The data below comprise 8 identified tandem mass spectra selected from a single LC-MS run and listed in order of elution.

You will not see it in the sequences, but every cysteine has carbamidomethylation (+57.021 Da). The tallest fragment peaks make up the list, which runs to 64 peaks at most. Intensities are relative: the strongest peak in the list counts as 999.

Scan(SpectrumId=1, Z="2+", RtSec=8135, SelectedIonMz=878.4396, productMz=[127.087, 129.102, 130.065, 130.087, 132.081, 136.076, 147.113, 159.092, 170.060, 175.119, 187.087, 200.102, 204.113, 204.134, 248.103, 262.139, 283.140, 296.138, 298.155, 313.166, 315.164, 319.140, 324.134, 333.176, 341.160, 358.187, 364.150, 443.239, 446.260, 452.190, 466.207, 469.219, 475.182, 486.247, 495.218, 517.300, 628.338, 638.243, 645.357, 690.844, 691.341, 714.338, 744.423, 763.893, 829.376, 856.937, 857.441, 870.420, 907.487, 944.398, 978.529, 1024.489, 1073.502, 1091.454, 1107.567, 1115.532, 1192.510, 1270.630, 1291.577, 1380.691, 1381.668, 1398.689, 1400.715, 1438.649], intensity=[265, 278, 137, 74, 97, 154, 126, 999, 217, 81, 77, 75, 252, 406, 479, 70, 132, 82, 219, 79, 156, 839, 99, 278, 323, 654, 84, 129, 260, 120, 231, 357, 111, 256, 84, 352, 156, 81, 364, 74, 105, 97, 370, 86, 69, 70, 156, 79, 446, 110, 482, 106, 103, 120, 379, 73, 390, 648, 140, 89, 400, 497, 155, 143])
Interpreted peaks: 147.113 [y1 +K], 204.134 [y2 +G], 333.176 [y3 +E], 446.260 [y4 +L], 517.300 [y5 +A], 645.357 [y6 +Q], 744.423 [y7 +V], 907.487 [y8 +Y], 978.529 [y9 +A], 1107.567 [y10 +E], 1270.630 [y11 +Y], 1398.689 [y12 +Q], 763.893 [y13^2 +K], 358.187 [b2 +[Carbamyl]-WK], 486.247 [b3 +Q], 129.102 [y1-H2O], 130.087 [y1-NH3], 315.164 [y3-H2O], 1381.668 [y12-NH3], 690.844 [y12-H2O^2], 691.341 [y12-NH3^2], 341.160 [b2-NH3], 469.219 [b3-NH3], 200.102 [internal QA], 364.150 [internal YEA], 136.076 [Imm-Y], 159.092 [Imm-W]
Shortlist:
1. [Carbamyl]-WKQYEAYVQALEGK	95%
Calculated mass: 1754.8628 Da; Order not fixed by the main ion series: none

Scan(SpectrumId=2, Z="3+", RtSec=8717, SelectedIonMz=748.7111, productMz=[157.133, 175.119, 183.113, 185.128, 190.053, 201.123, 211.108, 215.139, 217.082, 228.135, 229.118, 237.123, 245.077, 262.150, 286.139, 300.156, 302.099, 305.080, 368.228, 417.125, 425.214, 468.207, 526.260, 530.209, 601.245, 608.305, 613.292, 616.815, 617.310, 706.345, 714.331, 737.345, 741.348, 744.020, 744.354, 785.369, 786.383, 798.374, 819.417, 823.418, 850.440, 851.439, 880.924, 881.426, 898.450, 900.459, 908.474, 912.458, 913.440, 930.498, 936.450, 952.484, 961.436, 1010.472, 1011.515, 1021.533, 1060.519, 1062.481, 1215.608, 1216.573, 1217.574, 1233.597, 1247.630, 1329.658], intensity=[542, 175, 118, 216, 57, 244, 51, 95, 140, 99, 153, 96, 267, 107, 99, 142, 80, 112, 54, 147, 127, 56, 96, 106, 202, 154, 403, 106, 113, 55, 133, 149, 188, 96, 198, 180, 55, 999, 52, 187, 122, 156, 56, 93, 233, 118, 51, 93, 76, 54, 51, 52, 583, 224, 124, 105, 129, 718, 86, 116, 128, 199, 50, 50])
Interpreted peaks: 175.119 [y1 +R], 262.150 [y2 +S], 425.214 [y3 +Y], 526.260 [y4 +T], 613.292 [y5 +S], 741.348 [y6 +Q], 798.374 [y7 +G], 961.436 [y8 +Y], 1062.481 [y9 +T], 1233.597 [y10 +K[Carbamyl]], 908.474 [y16^2], 185.128 [b2 +AL], 300.156 [b3 +D], 601.245 [b6 +EGD], 714.331 [b7 +I], 785.369 [b8 +A], 898.450 [b9 +L], 1329.658 [y11-NH3], 468.207 [b5-H2O], 157.133 [a2], 201.123 [internal LD-CO], 217.082 [internal DE-CO], 229.118 [internal LD], 245.077 [internal DE], 286.139 [internal GDI], 302.099 [internal DEG], 417.125 [internal DEGD]
Shortlist:
1. ALDEGDIALLK[Carbamyl]TYGQSTYSR	99%
Calculated mass: 2243.1070 Da; Order not fixed by the main ion series: A1-L2, G5-D6

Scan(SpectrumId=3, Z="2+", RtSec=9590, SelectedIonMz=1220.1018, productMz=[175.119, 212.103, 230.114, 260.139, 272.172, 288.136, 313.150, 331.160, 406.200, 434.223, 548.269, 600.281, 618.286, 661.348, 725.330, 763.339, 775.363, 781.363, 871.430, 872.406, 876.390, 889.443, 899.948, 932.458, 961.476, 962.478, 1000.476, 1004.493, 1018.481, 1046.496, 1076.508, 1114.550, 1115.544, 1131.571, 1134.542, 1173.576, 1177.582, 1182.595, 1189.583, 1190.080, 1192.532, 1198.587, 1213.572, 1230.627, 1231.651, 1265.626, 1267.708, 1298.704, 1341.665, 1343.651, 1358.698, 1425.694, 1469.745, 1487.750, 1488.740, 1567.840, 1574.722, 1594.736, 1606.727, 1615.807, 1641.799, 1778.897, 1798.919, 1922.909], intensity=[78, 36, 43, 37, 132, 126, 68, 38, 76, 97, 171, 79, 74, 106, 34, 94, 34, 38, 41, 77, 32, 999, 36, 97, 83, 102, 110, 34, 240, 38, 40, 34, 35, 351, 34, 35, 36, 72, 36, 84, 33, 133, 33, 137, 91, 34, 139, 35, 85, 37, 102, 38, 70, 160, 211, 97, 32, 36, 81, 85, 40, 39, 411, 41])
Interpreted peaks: 434.223 [y4], 548.269 [y5 +N], 661.348 [y6 +L], 889.443 [y8 +PM], 1018.481 [y9 +E], 1131.571 [y10 +L], 1230.627 [y11 +V], 1358.698 [y12 +Q], 1487.750 [y13 +E], 288.136 [b2 +TW], 618.286 [b5 +TQT], 781.363 [b6 +Y], 775.363 [y7-NH3], 871.430 [y8-H2O], 872.406 [y8-NH3], 1000.476 [y9-H2O], 1114.550 [y10-NH3], 1341.665 [y12-NH3], 1469.745 [y13-H2O], 1641.799 [y14-NH3], 600.281 [b5-H2O], 763.339 [b6-H2O], 1192.532 [b9-NH3], 260.139 [a2], 212.103 [internal TQ-H2O], 230.114 [internal TQ], 313.150 [internal TQT-H2O], 331.160 [internal TQT], 1115.544 [y10-NH3 isotope]
Shortlist:
1. TWTQTYK[Carbamyl]EQVLEPMLNGTEK	95%
2. [Carbamyl]-TWTQTYKEQVLEPMLNGTEK	5%
Calculated mass: 2438.1788 Da; Order not fixed by the main ion series: T1-W2, T3-T5, P13-M14, G17-K20

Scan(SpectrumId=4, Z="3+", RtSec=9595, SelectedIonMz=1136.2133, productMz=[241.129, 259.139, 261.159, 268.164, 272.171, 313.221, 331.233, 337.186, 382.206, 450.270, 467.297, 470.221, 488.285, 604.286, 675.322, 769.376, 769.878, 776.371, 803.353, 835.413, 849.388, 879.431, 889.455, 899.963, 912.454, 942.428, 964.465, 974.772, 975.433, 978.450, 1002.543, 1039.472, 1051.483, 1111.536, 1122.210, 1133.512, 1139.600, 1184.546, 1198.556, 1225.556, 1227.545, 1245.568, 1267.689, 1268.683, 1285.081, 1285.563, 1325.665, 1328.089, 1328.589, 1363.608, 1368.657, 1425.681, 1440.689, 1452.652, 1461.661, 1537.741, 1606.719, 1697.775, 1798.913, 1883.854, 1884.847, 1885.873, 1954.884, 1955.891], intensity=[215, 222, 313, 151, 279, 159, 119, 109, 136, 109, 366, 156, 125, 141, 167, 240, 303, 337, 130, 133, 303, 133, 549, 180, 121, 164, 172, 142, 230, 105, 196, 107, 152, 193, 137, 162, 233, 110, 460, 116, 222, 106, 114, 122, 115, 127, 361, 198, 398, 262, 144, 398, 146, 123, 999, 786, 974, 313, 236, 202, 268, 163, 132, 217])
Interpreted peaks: 272.171 [y2 +PR], 604.286 [y5 +TCA], 675.322 [y6 +A], 776.371 [y7 +T], 889.455 [y8 +L], 1002.543 [y9 +I], 1139.600 [y10 +H], 1325.665 [y12 +GE], 1440.689 [y13 +D], 1537.741 [y14 +P], 769.376 [y14^2], 1697.775 [y15 +C], 849.388 [y15^2], 1883.854 [y16 +W], 942.428 [y16^2], 1954.884 [y17 +A], 1051.483 [y18^2 +F], 1328.089 [y23^2], 1363.608 [y24^2 +A], 1461.661 [y26^2 +PV], 1452.652 [y26-H2O^2], 467.297 [b4-H2O], 268.164 [internal PVA], 470.221 [internal PVASD], 769.878 [y14^2 isotope], 1328.589 [y23^2 isotope], 1884.847 [y16 isotope], 1955.891 [y17 isotope]
Shortlist:
1. [Carbamyl]-LISKPVASDSTYFAWCPDGEHILTATCAPR	99%
Calculated mass: 3405.6122 Da; Order not fixed by the main ion series: L1-K4, P5-V6, S8-Y12, G19-E20, T26-A28, P29-R30

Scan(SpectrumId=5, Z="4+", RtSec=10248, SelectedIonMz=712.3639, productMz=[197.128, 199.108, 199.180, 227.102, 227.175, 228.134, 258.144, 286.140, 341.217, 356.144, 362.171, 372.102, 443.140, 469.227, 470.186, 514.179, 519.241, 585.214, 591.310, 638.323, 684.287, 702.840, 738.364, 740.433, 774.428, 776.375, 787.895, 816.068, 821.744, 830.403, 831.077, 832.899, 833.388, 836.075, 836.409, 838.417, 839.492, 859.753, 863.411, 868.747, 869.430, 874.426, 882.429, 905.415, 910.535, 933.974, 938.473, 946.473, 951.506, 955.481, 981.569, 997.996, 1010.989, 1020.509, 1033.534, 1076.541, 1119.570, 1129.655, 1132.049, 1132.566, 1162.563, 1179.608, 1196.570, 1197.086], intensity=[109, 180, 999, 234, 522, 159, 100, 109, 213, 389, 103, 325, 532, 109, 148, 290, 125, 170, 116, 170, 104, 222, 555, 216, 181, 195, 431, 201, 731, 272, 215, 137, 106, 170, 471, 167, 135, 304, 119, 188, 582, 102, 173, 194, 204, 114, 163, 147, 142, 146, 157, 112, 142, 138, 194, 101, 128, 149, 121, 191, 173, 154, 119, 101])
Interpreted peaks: 519.241 [y4], 776.375 [y6 +KE], 905.415 [y7 +E], 1162.563 [y9 +EK], 638.323 [y10^2 +I], 702.840 [y11^2 +E], 738.364 [y12^2 +A], 787.895 [y13^2 +V], 869.430 [y14^2 +Y], 997.996 [y16^2 +EK], 821.744 [y20^3], 859.753 [y21^3 +N], 258.144 [y2-H2O], 356.144 [internal PEE], 469.227 [internal PEEI], 470.186 [internal NPEE]
Shortlist:
1. [Carbamyl]-ILNPEEIEKYVAEIEKEKEENEK	90%
2. ILNPEEIEK[Carbamyl]YVAEIEKEKEENEK	10%
Calculated mass: 2845.4233 Da; Order not fixed by the main ion series: I1-L2, P4-I7, E8-K9, E15-K16, K18-E19, E20-K23

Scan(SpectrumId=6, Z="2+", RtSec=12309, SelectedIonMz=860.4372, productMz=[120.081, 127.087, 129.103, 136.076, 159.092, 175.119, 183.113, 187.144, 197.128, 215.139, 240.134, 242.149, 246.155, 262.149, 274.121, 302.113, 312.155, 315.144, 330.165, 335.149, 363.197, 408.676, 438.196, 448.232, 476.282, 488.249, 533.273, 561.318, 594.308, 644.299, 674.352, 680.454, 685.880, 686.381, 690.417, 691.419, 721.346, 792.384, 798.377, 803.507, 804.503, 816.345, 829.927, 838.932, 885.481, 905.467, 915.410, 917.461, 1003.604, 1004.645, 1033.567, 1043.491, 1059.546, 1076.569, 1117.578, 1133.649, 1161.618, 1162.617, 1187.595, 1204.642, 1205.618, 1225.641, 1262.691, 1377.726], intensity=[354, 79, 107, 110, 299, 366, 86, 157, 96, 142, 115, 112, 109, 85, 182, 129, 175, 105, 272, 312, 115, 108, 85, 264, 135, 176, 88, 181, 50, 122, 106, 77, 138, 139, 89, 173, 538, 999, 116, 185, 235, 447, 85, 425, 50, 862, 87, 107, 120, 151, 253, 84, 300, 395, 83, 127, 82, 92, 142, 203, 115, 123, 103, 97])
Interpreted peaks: 175.119 [y1 +R], 335.149 [y2 +C], 448.232 [y3 +L], 561.318 [y4 +L], 721.346 [y5 +C], 792.384 [y6 +A], 905.467 [y7 +L], 1076.569 [y8 +K[Carbamyl]], 215.139 [b2 +LT], 330.165 [b3 +D], 644.299 [b5 +WQ], 1059.546 [y8-NH3], 1187.595 [y9-NH3], 594.308 [y9-NH3^2], 197.128 [b2-H2O], 312.155 [b3-H2O], 798.377 [b6-NH3], 187.144 [a2], 274.121 [internal CL], 302.113 [internal DW], 315.144 [internal WQ], 159.092 [Imm-W]
Shortlist:
1. LTDWQK[Carbamyl]LACLLCR	99%
Calculated mass: 1718.8596 Da; Order not fixed by the main ion series: L1-T2, W4-Q5

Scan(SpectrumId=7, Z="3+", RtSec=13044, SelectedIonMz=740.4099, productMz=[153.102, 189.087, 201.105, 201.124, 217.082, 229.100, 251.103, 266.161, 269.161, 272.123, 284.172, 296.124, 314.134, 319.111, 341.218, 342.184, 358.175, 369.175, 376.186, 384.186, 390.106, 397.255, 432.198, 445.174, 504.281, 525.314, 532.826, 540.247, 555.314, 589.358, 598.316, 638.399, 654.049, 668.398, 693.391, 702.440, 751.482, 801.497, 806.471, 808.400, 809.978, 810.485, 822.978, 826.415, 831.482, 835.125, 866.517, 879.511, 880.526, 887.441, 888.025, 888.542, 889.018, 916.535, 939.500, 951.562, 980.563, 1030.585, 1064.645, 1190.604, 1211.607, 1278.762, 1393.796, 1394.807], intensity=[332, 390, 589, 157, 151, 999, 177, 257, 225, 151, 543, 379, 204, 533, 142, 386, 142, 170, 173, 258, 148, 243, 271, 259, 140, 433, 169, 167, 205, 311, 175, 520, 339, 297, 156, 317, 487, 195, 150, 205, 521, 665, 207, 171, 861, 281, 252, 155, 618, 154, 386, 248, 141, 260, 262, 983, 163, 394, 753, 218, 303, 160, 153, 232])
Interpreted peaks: 284.172 [y2 +HK], 397.255 [y3 +I], 525.314 [y4 +Q], 638.399 [y5 +L], 751.482 [y6 +L], 880.526 [y7 +E], 951.562 [y8 +A], 1064.645 [y9 +L], 532.826 [y9^2], 1393.796 [y12 +DTI], 831.482 [y14^2 +PK[Carbamyl]], 888.025 [y15^2 +L], 217.082 [b2 +DT], 314.134 [b3 +P], 445.174 [b4 +M], 826.415 [b7 +LPK[Carbamyl]], 266.161 [y2-H2O], 879.511 [y15-NH3^2], 296.124 [b3-H2O], 540.247 [b5-H2O], 808.400 [b7-H2O], 189.087 [a2], 201.105 [internal PM-CO], 229.100 [internal PM], 269.161 [internal PK[Carbamyl]], 342.184 [internal PML], 384.186 [internal PK[Carbamyl]D], 598.316 [internal PK[Carbamyl]DTI], 1394.807 [y12 isotope]
Shortlist:
1. DTPMLPK[Carbamyl]DTILAELLQIHK	95%
2. [Carbamyl]-DTPMLPKDTILAELLQIHK	5%
Calculated mass: 2218.2031 Da; Order not fixed by the main ion series: D1-T2, P6-K7, D8-I10, H18-K19

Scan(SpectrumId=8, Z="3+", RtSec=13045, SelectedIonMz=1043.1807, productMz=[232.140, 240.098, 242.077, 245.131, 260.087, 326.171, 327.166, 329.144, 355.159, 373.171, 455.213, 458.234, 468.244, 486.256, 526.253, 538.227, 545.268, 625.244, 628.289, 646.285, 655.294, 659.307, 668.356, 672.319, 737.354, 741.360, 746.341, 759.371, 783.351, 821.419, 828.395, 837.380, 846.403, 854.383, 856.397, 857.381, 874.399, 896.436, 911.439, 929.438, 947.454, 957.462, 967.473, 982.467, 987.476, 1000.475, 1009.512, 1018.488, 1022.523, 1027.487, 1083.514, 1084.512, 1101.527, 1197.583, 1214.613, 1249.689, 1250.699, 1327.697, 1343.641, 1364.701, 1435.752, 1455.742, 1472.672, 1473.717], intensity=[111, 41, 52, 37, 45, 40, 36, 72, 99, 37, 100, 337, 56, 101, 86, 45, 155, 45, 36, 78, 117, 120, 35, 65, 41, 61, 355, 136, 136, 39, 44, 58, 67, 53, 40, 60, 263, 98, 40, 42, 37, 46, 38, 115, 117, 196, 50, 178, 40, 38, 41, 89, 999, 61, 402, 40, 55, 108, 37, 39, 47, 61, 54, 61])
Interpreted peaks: 232.140 [y2 +GR], 458.234 [y4 +PE], 545.268 [y5 +S], 659.307 [y6 +N], 746.341 [y7 +S], 874.399 [y8 +Q], 987.476 [y9 +L], 1101.527 [y11 +GG], 1214.613 [y12 +L], 1327.697 [y13 +L], 1455.742 [y14 +Q], 260.087 [b3 +N[Deamidated]GS], 373.171 [b4 +I], 486.256 [b5 +L], 646.285 [b6 +C], 759.371 [b7 +L], 846.403 [b8 +S], 947.454 [b9 +T], 1018.488 [b10 +A], 1343.641 [b13 +PDL], 1472.672 [b14 +E], 856.397 [y8-H2O], 857.381 [y8-NH3], 1027.487 [y10-NH3], 1083.514 [y11-H2O], 1084.512 [y11-NH3], 1197.583 [y12-NH3], 242.077 [b3-H2O], 355.159 [b4-H2O], 468.244 [b5-H2O], 741.360 [b7-H2O], 828.395 [b8-H2O], 929.438 [b9-H2O], 1000.475 [b10-H2O], 326.171 [internal PDL], 329.144 [internal AEQ], 455.213 [internal PDLE], 526.253 [internal PDLEA], 655.294 [internal PDLEAE]
Shortlist:
1. N[Deamidated]GSILCLSTAPDLEAEQLLGGLQSNSPEGR	99%
Calculated mass: 3126.5139 Da; Order not fixed by the main ion series: N1-S3, P11-L13, A15-E16, P27-E28, G29-R30

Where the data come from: Origin (species): Homo sapiens. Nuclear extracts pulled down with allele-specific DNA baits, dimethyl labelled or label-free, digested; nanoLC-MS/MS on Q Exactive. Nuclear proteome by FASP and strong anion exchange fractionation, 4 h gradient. Experimental condition: strain: LoVo. Protein digestion was performed with trypsin. Spectra were acquired by HCD fragmentation.